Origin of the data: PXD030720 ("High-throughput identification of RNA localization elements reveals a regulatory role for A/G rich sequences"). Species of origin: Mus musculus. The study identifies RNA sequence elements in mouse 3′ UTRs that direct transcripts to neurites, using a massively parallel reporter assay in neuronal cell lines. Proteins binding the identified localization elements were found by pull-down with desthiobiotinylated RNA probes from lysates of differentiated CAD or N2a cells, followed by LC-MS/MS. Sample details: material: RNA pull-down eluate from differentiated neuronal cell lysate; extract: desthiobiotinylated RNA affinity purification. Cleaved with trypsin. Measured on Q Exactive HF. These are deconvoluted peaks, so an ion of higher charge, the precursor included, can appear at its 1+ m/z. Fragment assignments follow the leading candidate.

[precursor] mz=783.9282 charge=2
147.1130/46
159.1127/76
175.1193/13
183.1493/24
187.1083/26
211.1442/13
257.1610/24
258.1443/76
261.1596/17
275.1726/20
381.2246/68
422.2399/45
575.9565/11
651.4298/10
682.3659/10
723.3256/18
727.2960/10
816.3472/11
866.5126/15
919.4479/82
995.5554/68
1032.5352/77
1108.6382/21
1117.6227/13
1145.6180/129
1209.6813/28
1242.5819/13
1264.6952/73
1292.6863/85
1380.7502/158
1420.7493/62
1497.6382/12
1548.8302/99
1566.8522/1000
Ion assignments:
y1 +K	147.11
y2 +Q	275.17
y3 +F	422.24
y8	995.56
y9 +I	1108.64
y10 +T	1209.68
y12 +GN	1380.75
b2 +SV	187.11
b7	723.33
b9 +PV	919.45
b10 +I	1032.54
b11 +L	1145.62
b12 +F	1292.69
b13 +Q	1420.75
y2-H2O	257.16
y2-NH3	258.14
y12-NH3^2	682.37
a2	159.11
a11	1117.62
a12	1264.70
precursor	1566.85
internal-LF	261.16
Best match: SVGNTIEPVILFQK, carrying a sodium ion in place of a proton (+21.982 Da) at an undetermined site
Match confidence: 0.90